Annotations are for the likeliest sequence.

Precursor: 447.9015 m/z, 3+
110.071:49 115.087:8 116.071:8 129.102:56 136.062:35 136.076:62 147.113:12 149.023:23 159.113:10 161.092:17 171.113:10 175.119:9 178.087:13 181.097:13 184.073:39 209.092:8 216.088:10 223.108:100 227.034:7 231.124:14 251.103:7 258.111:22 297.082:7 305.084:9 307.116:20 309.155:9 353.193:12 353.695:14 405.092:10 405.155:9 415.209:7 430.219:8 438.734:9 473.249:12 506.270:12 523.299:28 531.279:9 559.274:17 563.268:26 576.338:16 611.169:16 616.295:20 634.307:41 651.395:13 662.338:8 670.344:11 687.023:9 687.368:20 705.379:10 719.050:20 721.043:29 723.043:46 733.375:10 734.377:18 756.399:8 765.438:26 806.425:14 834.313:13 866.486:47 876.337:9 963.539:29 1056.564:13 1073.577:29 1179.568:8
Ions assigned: 223.108 [a2]; 136.076 [Y immonium]; 129.102 [y1-H2O]; 866.486 [y7]; 963.539 [y8]; 1073.577 [y9-H2O]; 523.299 [y4]; 765.438 [y6]; 651.395 [y5]; 147.113 [y1]; 506.270 [y4-NH3]; 251.103 [b2]
Match: SYQPTNKGRYK - 99%
Mass error: -0.8 ppm
Share of listed intensity explained: 34%
Precursor neutral mass: 1340.683 Da

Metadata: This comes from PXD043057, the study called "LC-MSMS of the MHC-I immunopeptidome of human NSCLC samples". Origin (species): Homo sapiens. Proteogenomic study of the MHC class I immunopeptidome of primary non-small cell lung cancer tumors, using sample-specific RNA-seq databases to identify MHC I-associated peptides and classify them as mutated or unmutated tumor antigens. All runs are tumor samples from individual patients, some injected twice, with no treatment or control groups. The sample: material: lung tumor tissue; clinical group: non-small cell lung carcinoma; extract: MHC class I immunoprecipitation (W6/32), eluted peptides. No protease was used to prepare these peptides. Analysis was carried out on orbitrap.